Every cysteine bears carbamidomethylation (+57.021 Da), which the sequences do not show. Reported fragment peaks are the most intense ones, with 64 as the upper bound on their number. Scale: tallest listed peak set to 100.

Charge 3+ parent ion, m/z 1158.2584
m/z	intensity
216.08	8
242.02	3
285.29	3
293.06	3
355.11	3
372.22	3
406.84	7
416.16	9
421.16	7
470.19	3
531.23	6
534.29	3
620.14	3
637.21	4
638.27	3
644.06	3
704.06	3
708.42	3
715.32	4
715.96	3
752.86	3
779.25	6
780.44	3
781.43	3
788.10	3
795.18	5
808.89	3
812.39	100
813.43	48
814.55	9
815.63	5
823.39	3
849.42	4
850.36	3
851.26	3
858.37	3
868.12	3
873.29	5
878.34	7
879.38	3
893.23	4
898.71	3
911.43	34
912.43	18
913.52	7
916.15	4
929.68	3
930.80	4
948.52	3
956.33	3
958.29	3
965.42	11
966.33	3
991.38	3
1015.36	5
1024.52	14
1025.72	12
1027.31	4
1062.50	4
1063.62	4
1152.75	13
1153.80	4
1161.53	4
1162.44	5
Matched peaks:
416.16 y3 +QLR
531.23 y4 +D
715.32 y6 +AL
812.39 y7 +P
911.43 y8 +V
1024.52 y9 +L
216.08 b2 +SQ
620.14 b6
873.29 b17++
851.26 b8-NH3
965.42 b9 or b19++
813.43 y7 13C
912.43 y8 13C
Best candidate: SQSSN(+0.98)DTFPTAMHVAAVLAVYEQLVPALDQLR
Chance of being right: 0.85
Runners-up: SQSSNDTFPTAMHVAAVLAVYEQLVPALDQLR selected as M+1 (confidence 0.05)
The 1 Da shift has two readings: isotope or deamidation.
Molecular formula: C153H242N40O50S
Calculated mass: 3471.7344 Da
Mass error: +5.5 ppm
Intensity explained: 55%
Bonds covered: 9 of 31
Protein match: Fumarate hydratase class II (fumC, P07343)
Residues: 135-166
Protein's organism: Bacillus subtilis
Neutral mass: 3471.753 Da
Order taken from the database: S1-Q2, S3-D6, T7-V17, L18-Q23, A27-L28, Q30-R32

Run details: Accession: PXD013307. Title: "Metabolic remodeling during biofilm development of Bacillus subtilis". Sample organism: Bacillus subtilis subsp. subtilis NCIB 3610 = ATCC 6051 = DSM 10. The proteins were cleaved with trypsin. Fragmentation was done with HCD. MS2 resolution: low (0.5 m/z tolerance).